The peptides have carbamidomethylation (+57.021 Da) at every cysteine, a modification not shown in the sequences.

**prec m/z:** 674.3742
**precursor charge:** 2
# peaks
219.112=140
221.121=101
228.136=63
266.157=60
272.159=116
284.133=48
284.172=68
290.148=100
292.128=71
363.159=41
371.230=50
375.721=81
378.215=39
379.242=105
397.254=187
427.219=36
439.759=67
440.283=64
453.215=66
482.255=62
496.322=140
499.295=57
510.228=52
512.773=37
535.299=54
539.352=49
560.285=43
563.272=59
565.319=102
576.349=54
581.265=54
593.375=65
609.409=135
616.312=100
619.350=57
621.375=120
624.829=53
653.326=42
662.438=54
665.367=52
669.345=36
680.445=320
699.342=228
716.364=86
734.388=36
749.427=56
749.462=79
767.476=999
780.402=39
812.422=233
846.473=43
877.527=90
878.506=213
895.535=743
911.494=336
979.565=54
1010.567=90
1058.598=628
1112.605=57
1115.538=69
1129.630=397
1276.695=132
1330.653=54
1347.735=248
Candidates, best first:
1. AFAYQSALVLHK (confidence 99%)
Modified residues: none
Formula: C64H98N16O16
Calculated mass: 1346.7347 Da
Error: -0.6 ppm
Explained intensity: 65%
Bonds covered: 10 of 11
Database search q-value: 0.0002
Source protein: Predicted gene 6871 (Gm6871, L7N248)
Neutral mass: 1346.734 Da
Order not shown by the fragments: H11-K12
Peak labels: y2 at 284.172; y3 at 397.254; y4 at 496.322; y5 at 609.409; y6 at 680.445; y7 at 767.476; y8 at 895.535; y9 at 1058.598; y10 at 1129.630; y10²⁺ at 565.319; y11 at 1276.695; b2 at 219.112; b3 at 290.148; b4 at 453.215; b5 at 581.265; y3-H2O at 379.242; y7-H2O at 749.462; y8-H2O at 877.527; y8-NH3 at 878.506; y8-NH3²⁺ at 439.759; y10-NH3 at 1112.605; p-H2O²⁺ at 665.367; p at 1347.735; int(SAL) at 272.159; int(YQ) at 292.128; int(SALV) at 371.230

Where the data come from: Taxonomy: Mus musculus. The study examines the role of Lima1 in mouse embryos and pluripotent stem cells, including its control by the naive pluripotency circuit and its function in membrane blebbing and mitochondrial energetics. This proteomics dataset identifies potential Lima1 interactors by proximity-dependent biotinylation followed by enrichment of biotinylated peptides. Proteolysis was carried out with trypsin. Acquisition was done on timsTOF Pro. The software merged each recognised isotope cluster into one peak at charge 1.